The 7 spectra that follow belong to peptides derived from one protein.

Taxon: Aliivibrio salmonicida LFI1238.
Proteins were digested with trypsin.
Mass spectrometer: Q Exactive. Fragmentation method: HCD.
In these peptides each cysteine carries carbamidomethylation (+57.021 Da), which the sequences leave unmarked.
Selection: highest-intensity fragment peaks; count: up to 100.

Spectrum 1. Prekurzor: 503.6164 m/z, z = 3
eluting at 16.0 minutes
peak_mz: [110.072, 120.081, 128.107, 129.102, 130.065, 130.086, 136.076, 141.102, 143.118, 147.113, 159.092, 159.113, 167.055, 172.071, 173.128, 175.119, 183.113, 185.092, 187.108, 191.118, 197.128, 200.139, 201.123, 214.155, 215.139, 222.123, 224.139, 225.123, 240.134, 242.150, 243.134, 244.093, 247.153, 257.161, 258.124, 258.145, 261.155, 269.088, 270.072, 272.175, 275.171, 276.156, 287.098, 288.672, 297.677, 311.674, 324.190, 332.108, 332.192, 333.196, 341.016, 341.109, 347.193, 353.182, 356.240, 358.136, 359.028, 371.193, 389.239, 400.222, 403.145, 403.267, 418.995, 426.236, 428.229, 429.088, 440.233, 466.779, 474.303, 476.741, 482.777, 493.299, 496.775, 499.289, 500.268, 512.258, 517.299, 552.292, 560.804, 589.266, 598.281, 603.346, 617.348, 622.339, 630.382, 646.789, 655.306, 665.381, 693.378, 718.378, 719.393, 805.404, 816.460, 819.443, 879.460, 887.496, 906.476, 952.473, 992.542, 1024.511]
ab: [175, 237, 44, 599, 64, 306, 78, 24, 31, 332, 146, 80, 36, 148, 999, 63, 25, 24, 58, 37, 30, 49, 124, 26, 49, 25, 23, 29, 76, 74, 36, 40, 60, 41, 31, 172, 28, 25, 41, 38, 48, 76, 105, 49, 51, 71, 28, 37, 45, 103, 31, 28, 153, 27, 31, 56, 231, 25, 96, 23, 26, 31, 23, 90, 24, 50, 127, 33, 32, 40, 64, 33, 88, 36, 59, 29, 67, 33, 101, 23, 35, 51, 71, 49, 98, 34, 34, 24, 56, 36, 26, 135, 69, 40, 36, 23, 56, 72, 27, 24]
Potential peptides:
- AKRHEAWIQLEK	0.99
Peaks accounted for: 110.072 is imm. H | 129.102 is y1-H2O | 130.086 is y1-NH3 | 147.113 is y1 | 159.092 is imm. W | 183.113 is b2-NH3 | 200.139 is b2 | 247.153 is b4 2+ | 258.145 is y2-H2O | 276.156 is y2 | 311.674 is b5 2+ | 347.193 is b6 2+ | 353.182 is int(QLE-H2O) | 356.240 is b3 | 371.193 is int(QLE) | 389.239 is y3 | 400.222 is y6-NH3 2+ | 428.229 is int(WIQ) | 440.233 is b7 2+ | 493.299 is b4 | 496.775 is b8 2+ | 499.289 is y4-H2O | 500.268 is y4-NH3 | 517.299 is y4 | 552.292 is b9-NH3 2+ | 560.804 is b9 2+ | 617.348 is b10 2+ | 622.339 is b5 | 630.382 is y5 | 665.381 is a6 | 693.378 is b6 | 816.460 is y6 | 879.460 is b7 | 887.496 is y7 | 992.542 is b8
Probably co-isolated: SLNGDAFSDEAKQK, charge 3, m/z 503.91; its peaks: 201.123 is b2 | 275.171 is y2 | 403.267 is y3 | 474.303 is y4 | 603.346 is y5 | 805.404 is y7 | 952.473 is y8

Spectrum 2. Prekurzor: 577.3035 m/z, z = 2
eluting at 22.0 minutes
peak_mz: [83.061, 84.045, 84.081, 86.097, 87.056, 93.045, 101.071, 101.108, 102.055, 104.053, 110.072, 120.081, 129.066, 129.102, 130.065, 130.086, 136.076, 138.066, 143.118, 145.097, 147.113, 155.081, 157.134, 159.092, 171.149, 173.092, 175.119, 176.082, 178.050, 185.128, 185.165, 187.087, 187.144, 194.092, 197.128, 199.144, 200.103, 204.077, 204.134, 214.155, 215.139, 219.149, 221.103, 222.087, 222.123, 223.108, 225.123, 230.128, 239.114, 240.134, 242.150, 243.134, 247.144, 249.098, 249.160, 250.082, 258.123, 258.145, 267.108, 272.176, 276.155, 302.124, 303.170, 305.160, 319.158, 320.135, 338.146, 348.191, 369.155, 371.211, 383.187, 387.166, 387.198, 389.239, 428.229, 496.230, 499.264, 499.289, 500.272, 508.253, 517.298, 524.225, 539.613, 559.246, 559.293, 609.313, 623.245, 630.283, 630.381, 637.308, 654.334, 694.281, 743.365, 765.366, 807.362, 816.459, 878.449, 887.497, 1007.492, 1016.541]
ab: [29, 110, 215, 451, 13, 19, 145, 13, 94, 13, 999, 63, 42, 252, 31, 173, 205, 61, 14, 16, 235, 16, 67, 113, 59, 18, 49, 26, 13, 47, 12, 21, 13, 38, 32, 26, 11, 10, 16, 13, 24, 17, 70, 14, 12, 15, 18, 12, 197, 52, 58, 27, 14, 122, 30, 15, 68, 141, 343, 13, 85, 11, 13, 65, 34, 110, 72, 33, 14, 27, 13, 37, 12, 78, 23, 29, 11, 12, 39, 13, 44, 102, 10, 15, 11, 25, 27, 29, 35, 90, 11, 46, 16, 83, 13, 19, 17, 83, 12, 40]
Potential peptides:
- HEAWIQLEK	0.99
Peaks accounted for: 84.045 is imm. E-H2O | 84.081 is imm. K-NH3 | 86.097 is imm. L/I | 101.071 is imm. Q | 101.108 is imm. K | 102.055 is imm. E | 110.072 is imm. H | 129.102 is y1-H2O | 130.086 is y1-NH3 | 147.113 is y1 | 159.092 is imm. W | 214.155 is int(IQ-CO) | 215.139 is int(LE-CO) | 225.123 is int(LE-H2O) | 230.128 is int(AW-CO) | 239.114 is a2 | 242.150 is int(IQ) | 243.134 is int(LE) | 249.098 is b2-H2O | 258.123 is int(AW) | 258.145 is y2-H2O | 267.108 is b2 | 276.155 is y2 | 319.158 is b5 2+ | 320.135 is b3-H2O | 338.146 is b3 | 369.155 is int(EAW-H2O) | 383.187 is b6 2+ | 387.166 is int(EAW) | 389.239 is y3 | 428.229 is int(WIQ) | 496.230 is a4 | 499.264 is int(AWIQ) | 499.289 is y4-H2O | 500.272 is y4-NH3 | 517.298 is y4 | 524.225 is b4 | 609.313 is a5 | 630.381 is y5 | 637.308 is b5 | 765.366 is b6 | 816.459 is y6 | 878.449 is b7 | 887.497 is y7 | 1007.492 is b8 | 1016.541 is y8
Probably co-isolated: ALYLAGDM[+15.9949]ER, charge 2, m/z 577.78; its peaks: 175.119 is y1 | 185.128 is b2 | 348.191 is b3 | 623.245 is y5 | 694.281 is y6 | 807.362 is y7

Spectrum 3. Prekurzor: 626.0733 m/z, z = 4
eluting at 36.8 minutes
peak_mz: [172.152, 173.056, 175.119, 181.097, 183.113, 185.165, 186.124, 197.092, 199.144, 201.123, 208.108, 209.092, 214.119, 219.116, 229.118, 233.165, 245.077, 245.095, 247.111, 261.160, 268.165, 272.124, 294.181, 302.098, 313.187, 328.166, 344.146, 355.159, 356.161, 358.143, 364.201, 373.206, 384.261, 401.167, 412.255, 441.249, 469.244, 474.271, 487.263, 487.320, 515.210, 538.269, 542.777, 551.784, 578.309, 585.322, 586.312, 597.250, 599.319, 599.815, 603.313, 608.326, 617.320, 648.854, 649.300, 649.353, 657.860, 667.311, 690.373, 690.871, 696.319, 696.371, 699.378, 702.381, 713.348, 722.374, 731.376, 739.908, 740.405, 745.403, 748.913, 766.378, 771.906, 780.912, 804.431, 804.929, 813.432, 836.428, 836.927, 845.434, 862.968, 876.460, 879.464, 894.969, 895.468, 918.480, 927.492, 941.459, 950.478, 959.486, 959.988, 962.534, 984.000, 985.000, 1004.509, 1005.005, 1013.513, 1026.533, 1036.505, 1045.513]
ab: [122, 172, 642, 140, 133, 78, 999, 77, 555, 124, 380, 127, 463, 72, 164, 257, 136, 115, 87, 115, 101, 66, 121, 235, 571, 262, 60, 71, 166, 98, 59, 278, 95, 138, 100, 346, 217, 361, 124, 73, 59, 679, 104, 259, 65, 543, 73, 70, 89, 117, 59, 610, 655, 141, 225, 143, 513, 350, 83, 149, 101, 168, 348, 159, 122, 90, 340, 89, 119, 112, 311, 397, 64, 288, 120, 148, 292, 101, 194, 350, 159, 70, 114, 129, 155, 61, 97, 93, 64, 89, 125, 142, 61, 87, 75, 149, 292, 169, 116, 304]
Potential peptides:
- VVNVGDEVEVM[+15.9949]VLEIDEERRR	0.99
Peaks accounted for: 175.119 is y1 | 199.144 is b2 | 272.124 is int(VGD) | 302.098 is int(GDE) | 313.187 is b3 | 344.146 is int(DEV) | 364.201 is y5-H2O 2+ | 373.206 is y5 2+ | 384.261 is a4 | 401.167 is int(VGDE) | 412.255 is b4 | 487.263 is y7 2+ | 487.320 is y3 | 542.777 is y8-H2O 2+ | 551.784 is y8 2+ | 599.319 is y9-H2O 2+ | 599.815 is y9-NH3 2+ | 608.326 is y9 2+ | 648.854 is y10-H2O 2+ | 649.353 is y10-NH3 2+ | 657.860 is y10 2+ | 696.319 is b7-NH3 | 699.378 is y11-CH4SO 2+ | 713.348 is b7 | 722.374 is y11-H2O 2+ | 731.376 is y11 2+ | 745.403 is y5 | 748.913 is y12-CH4SO 2+ | 771.906 is y12-H2O 2+ | 780.912 is y12 2+ | 813.432 is y13-CH4SO 2+ | 836.428 is y13-H2O 2+ | 836.927 is y13-NH3 2+ | 845.434 is y13 2+ | 862.968 is y14-CH4SO 2+ | 894.969 is y14 2+ | 895.468 is y14 2+ M+1 | 927.492 is y15-CH4SO 2+ | 941.459 is b9 | 950.478 is y15-H2O 2+ | 959.486 is y15 2+ | 959.988 is y15 2+ M+1 | 1013.513 is y17-CH4SO 2+ | 1036.505 is y17-H2O 2+ | 1045.513 is y17 2+

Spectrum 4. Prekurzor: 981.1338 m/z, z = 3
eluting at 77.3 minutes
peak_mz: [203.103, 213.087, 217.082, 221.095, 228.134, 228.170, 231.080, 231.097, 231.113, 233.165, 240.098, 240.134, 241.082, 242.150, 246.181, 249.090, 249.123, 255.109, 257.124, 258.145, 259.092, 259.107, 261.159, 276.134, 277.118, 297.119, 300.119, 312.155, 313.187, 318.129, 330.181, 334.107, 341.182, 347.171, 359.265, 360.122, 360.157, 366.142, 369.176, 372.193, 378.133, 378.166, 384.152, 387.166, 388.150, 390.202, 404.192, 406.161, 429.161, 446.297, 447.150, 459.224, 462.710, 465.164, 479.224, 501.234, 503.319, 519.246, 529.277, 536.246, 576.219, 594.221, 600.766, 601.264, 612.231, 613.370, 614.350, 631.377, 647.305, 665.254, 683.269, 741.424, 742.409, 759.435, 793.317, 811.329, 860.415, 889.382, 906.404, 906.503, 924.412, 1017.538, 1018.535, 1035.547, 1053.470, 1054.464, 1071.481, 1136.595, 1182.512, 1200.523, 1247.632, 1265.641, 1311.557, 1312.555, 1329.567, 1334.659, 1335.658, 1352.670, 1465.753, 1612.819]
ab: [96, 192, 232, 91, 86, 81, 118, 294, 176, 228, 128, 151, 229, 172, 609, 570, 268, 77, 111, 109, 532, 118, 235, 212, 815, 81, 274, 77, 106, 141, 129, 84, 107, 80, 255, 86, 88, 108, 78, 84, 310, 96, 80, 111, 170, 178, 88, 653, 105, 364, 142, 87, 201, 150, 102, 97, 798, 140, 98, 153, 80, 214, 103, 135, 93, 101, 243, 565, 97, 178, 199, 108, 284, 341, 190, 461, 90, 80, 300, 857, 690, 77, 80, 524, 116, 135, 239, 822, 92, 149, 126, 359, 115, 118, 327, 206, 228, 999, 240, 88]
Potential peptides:
- M[+15.9949]TESFAQLFEEFLSETEFQQGSIVK	0.99
Peaks accounted for: 203.103 is int(TE-CO) | 213.087 is int(TE-H2O) | 217.082 is int(ES) | 221.095 is a2 | 228.170 is y2-H2O | 231.080 is b2-H2O | 231.097 is int(TE) | 233.165 is int(LF-CO) | 240.134 is int(GSI-H2O) | 241.082 is int(EE-H2O) | 242.150 is int(QL) | 246.181 is y2 | 249.090 is b2 | 249.123 is int(FE-CO) | 257.124 is int(QQ) | 258.145 is int(GSI) | 259.092 is int(EE) | 259.107 is int(FE-H2O) | 261.159 is int(LF) | 276.134 is int(FQ) | 277.118 is int(FE) | 300.119 is int(TES-H2O) | 313.187 is int(AQL) | 318.129 is int(TES) | 347.171 is int(FAQ) | 359.265 is y3 | 360.122 is b3-H2O | 360.157 is int(TEF-H2O) | 372.193 is int(LFE-H2O) | 378.133 is b3 | 378.166 is int(TEF) | 388.150 is int(FEE-H2O) | 390.202 is int(LFE) | 404.192 is int(FQQ) | 406.161 is int(FEE) | 446.297 is y4 | 447.150 is b4-H2O | 465.164 is b4 | 503.319 is y5 | 519.246 is int(LFEE) | 594.221 is b5-H2O | 612.231 is b5 | 613.370 is y6-H2O | 614.350 is y6-NH3 | 631.377 is y6 | 665.254 is b6-H2O | 683.269 is b6 | 741.424 is y7-H2O | 742.409 is y7-NH3 | 759.435 is y7 | 793.317 is b7-H2O | 811.329 is b7 | 860.415 is b8-CH4SO | 906.404 is b8-H2O | 906.503 is y8 | 924.412 is b8 | 1017.538 is y9-H2O | 1018.535 is y9-H2O M+1 | 1035.547 is y9 | 1053.470 is b9-H2O | 1054.464 is b9-H2O M+1 | 1071.481 is b9 | 1136.595 is y10 | 1182.512 is b10-H2O | 1200.523 is b10 | 1247.632 is y11-H2O | 1265.641 is y11 | 1311.557 is b11-H2O | 1312.555 is b11-H2O M+1 | 1329.567 is b11 | 1334.659 is y12-H2O | 1335.658 is y12-H2O M+1 | 1352.670 is y12 | 1465.753 is y13 | 1612.819 is y14

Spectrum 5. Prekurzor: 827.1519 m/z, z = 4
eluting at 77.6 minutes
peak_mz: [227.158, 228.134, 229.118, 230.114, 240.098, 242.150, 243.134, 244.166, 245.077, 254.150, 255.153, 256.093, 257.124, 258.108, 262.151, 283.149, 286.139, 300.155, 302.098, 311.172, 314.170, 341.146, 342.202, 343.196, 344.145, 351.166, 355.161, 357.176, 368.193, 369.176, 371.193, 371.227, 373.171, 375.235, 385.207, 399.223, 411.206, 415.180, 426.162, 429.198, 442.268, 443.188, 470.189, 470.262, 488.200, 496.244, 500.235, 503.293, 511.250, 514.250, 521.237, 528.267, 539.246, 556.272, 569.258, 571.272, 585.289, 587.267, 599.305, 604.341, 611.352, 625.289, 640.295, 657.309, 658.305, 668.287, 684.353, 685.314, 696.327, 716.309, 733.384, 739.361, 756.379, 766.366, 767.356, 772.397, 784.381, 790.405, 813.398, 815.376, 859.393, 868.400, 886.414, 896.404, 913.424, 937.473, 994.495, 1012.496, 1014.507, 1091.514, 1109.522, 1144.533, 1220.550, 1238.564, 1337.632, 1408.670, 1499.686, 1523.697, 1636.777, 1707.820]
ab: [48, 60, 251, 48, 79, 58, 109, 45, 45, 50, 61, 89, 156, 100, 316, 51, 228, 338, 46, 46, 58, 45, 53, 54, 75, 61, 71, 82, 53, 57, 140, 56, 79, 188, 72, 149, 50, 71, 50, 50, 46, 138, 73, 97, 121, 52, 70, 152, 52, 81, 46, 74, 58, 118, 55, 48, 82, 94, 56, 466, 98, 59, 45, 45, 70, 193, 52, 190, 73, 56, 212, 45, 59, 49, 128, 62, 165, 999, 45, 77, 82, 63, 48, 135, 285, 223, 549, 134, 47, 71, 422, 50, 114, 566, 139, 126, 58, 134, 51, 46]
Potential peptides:
- NAAGELEVEVGSEVDVALDAVEDGFGETQLSR	0.90
Peaks accounted for: 229.118 is int(EV) | 230.114 is int(TQ) | 240.098 is b3-NH3 | 242.150 is int(QL) | 243.134 is int(EL) | 245.077 is int(ED) | 257.124 is b3 | 258.108 is int(AGE) | 262.151 is y2 | 286.139 is int(EVG) | 300.155 is int(GEL) | 302.098 is int(EDG) | 314.170 is int(VDV) | 342.202 is int(LEV) | 343.196 is int(TQL) | 344.145 is int(EVD) | 371.193 is int(AGEL) | 373.171 is int(EVGS) | 375.235 is y3 | 385.207 is int(VEVG) | 399.223 is int(DVAL) | 415.180 is int(DAVE) | 426.162 is b5-NH3 | 429.198 is int(GELE) | 443.188 is b5 | 503.293 is y4 | 539.246 is b6-NH3 | 556.272 is b6 | 604.341 is y5 | 668.287 is b7-NH3 | 685.314 is b7 | 696.327 is y13-NH3 2+ | 733.384 is y6 | 766.366 is b8-H2O | 767.356 is b8-NH3 | 772.397 is y7-H2O | 784.381 is b8 | 790.405 is y7 | 896.404 is b9-NH3 | 913.424 is b9 | 937.473 is y8 | 994.495 is y9 | 1012.496 is b10 | 1091.514 is y10-H2O | 1109.522 is y10 | 1220.550 is y11-H2O | 1238.564 is y11 | 1337.632 is y12 | 1408.670 is y13 | 1499.686 is b15 | 1523.697 is y14 | 1636.777 is y15 | 1707.820 is y16

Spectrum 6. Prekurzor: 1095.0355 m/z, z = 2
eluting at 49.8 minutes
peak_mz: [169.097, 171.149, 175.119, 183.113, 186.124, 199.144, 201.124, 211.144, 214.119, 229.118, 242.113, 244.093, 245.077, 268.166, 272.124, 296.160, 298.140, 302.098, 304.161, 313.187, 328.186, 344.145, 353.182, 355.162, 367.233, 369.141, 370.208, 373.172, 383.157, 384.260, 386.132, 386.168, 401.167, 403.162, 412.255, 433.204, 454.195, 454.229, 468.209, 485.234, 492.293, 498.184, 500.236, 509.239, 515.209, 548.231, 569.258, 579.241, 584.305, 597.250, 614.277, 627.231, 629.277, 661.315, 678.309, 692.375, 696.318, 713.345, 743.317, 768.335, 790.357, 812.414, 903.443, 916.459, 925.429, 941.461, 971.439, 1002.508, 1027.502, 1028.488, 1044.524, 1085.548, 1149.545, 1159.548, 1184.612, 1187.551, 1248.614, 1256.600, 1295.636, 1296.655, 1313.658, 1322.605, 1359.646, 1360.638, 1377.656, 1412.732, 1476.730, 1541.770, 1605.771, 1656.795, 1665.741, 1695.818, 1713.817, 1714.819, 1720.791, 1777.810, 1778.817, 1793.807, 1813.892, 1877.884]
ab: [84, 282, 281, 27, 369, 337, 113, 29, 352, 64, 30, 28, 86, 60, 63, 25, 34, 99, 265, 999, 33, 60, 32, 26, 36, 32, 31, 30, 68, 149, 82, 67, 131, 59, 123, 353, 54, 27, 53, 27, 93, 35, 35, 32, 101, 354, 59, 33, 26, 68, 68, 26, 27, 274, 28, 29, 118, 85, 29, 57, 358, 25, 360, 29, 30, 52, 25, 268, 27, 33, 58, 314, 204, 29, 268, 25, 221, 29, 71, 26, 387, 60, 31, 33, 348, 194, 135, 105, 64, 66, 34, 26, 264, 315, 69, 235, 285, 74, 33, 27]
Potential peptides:
- VVNVGDEVEVM[+15.9949]VLEIDEER	0.99
Peaks accounted for: 171.149 is a2 | 175.119 is y1 | 186.124 is int(VN-CO) | 199.144 is b2 | 201.124 is int(EV-CO) | 214.119 is int(VN) | 229.118 is int(EV) | 245.077 is int(DE) | 272.124 is int(VGD) | 296.160 is b3-NH3 | 302.098 is int(GDE) | 304.161 is y2 | 313.187 is b3 | 328.186 is int(VEV) | 344.145 is int(DEV) | 370.208 is int(VNVG) | 384.260 is a4 | 386.168 is int(NVGD) | 401.167 is int(VGDE) | 412.255 is b4 | 433.204 is y3 | 548.231 is y4 | 584.305 is b6 | 661.315 is y5 | 696.318 is b7-NH3 | 713.345 is b7 | 790.357 is y6 | 812.414 is b8 | 903.443 is y7 | 941.461 is b9 | 1002.508 is y8 | 1085.548 is y9-CH4SO | 1149.545 is y9 | 1184.612 is y10-CH4SO | 1187.551 is b11 | 1248.614 is y10 | 1313.658 is y11-CH4SO | 1359.646 is y11-H2O | 1360.638 is y11-NH3 | 1377.656 is y11 | 1412.732 is y12-CH4SO | 1476.730 is y12 | 1541.770 is y13-CH4SO | 1605.771 is y13 | 1656.795 is y14-CH4SO | 1713.817 is y15-CH4SO | 1714.819 is y15-CH4SO M+1 | 1720.791 is y14 | 1777.810 is y15 | 1778.817 is y15 M+1

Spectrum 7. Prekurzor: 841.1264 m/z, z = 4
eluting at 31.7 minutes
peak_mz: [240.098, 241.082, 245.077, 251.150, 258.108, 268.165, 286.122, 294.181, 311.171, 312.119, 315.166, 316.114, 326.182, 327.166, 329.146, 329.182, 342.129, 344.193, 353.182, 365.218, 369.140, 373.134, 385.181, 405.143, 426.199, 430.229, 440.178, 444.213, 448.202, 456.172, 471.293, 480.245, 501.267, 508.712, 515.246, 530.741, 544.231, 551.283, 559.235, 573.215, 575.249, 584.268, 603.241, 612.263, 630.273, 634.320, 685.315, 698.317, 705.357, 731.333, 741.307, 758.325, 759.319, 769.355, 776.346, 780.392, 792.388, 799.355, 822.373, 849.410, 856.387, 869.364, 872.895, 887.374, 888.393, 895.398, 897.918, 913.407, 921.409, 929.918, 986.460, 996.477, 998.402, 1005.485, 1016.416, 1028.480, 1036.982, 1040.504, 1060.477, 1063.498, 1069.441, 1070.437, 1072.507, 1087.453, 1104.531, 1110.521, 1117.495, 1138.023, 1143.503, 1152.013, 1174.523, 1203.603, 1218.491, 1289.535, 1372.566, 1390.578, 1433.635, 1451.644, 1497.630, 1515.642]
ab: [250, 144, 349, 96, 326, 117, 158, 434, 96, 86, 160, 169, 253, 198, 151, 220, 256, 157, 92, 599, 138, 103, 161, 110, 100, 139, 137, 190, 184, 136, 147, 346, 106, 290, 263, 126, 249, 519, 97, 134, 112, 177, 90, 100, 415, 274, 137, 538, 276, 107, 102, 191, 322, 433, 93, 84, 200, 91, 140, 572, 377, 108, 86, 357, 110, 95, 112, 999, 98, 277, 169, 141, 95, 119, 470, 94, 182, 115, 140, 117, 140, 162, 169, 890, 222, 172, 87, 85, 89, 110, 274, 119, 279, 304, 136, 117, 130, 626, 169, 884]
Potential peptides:
- AKDEADEQEAMATLNTKPEDGGFGSAM[+15.9949]ADAFK	0.99
Peaks accounted for: 240.098 is int(EQ-H2O) | 245.077 is int(DE) | 258.108 is int(EQ) | 294.181 is y2 | 311.171 is int(TLN-H2O) | 315.166 is b3 | 316.114 is int(DEA) | 326.182 is int(NTK-H2O) | 329.146 is int(QEA) | 329.182 is int(TLN) | 342.129 is int(PED) | 344.193 is int(NTK) | 353.182 is y7-CH4SO 2+ | 365.218 is y3 | 373.134 is int(DEQ) | 385.181 is y7 2+ | 405.143 is int(AM[+15.9949]AD) | 426.199 is b4-H2O | 430.229 is int(TLNT) | 444.213 is b4 | 448.202 is y9-H2O 2+ | 456.172 is int(PEDGG) | 480.245 is y4 | 508.712 is b9 2+ | 515.246 is b5 | 530.741 is y10 2+ | 544.231 is b10 2+ | 551.283 is y5 | 603.241 is int(PEDGGF) | 612.263 is b6-H2O | 630.273 is b6 | 634.320 is y6-CH4SO | 698.317 is y6 | 705.357 is y7-CH4SO | 741.307 is b7-H2O | 758.325 is y15 2+ | 759.319 is b7 | 769.355 is y7 | 792.388 is y8-CH4SO | 822.373 is y16 2+ | 849.410 is y9-CH4SO | 856.387 is y8 | 869.364 is b8-H2O | 872.895 is y17 2+ | 887.374 is b8 | 895.398 is y9-H2O | 897.918 is y18-CH4SO 2+ | 913.407 is y9 | 921.409 is y18-NH3 2+ | 929.918 is y18 2+ | 986.460 is y19 2+ | 996.477 is y10-CH4SO | 998.402 is b9-H2O | 1016.416 is b9 | 1036.982 is b19 2+ | 1040.504 is y21-CH4SO 2+ | 1060.477 is y10 | 1063.498 is y21-H2O 2+ | 1069.441 is b10-H2O | 1070.437 is b10-NH3 | 1072.507 is y21 2+ | 1087.453 is b10 | 1110.521 is y12-CH4SO | 1117.495 is y11 | 1138.023 is y22 2+ | 1174.523 is y12 | 1218.491 is b11 | 1289.535 is b12 | 1372.566 is b13-H2O | 1390.578 is b13 | 1451.644 is y15-CH4SO | 1497.630 is y15-H2O | 1515.642 is y15

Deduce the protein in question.
30S ribosomal protein S1 (rpsA, B6EIY0).

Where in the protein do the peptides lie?
MTESFAQLFEEFLSETEFQQGSIVK (1-25), NAAGELEVEVGSEVDVALDAVEDGFGETQLSR (55-86), AKRHEAWIQLEK (89-100), HEAWIQLEK (92-100), VVNVGDEVEVMVLEIDEER (321-339), VVNVGDEVEVMVLEIDEERRR (321-341), AKDEADEQEAMATLNTKPEDGGFGSAMADAFK (521-552).

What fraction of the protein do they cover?
Sequence coverage: 122/557 residues, 22%.